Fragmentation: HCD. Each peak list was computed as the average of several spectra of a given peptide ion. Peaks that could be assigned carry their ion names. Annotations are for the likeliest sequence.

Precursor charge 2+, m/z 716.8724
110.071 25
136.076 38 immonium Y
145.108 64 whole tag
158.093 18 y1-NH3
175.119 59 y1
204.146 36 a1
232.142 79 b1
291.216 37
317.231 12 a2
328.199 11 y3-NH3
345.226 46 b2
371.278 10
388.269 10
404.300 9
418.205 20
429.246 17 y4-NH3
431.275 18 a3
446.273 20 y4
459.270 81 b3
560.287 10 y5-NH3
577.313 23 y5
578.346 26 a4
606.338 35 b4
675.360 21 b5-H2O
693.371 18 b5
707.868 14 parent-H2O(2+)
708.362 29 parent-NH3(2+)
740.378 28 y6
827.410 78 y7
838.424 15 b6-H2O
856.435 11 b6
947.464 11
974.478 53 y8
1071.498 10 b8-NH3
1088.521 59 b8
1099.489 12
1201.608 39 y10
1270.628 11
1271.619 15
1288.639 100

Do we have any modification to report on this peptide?
Yes, specifically an iTRAQ 4-plex tag on the N-terminus.

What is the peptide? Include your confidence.
[+144.1021]-SLNFSYMTGLR
ID confidence: 99%

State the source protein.
Thioredoxin reductase (TRXR, P61076), residues 216 to 226.